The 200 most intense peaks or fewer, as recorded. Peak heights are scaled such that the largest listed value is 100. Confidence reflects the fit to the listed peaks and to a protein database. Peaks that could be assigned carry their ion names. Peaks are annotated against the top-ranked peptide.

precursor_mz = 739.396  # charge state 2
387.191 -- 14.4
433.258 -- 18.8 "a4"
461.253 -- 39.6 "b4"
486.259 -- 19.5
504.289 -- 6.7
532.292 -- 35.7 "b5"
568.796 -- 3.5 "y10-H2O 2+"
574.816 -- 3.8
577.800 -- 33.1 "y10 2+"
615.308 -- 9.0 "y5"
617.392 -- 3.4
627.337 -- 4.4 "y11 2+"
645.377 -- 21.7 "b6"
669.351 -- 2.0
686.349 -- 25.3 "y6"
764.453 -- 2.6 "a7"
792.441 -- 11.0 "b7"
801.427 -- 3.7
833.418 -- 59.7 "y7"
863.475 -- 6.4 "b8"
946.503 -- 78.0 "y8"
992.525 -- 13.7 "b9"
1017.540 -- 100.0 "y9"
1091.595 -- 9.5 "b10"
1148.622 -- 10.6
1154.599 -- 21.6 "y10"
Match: [Gln->pyro-Glu]-QIVHALFAEVPDR - 99%
Modifications: cyclisation to pyroglutamate on the N-terminus
Intensity explained: 89%
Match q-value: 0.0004
Stretches of unproven order: Q1-I2, P11-R13

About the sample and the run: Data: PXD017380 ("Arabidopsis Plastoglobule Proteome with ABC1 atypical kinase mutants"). Sample organism: Arabidopsis thaliana. Protease used: trypsin. The spectra were recorded on Q Exactive.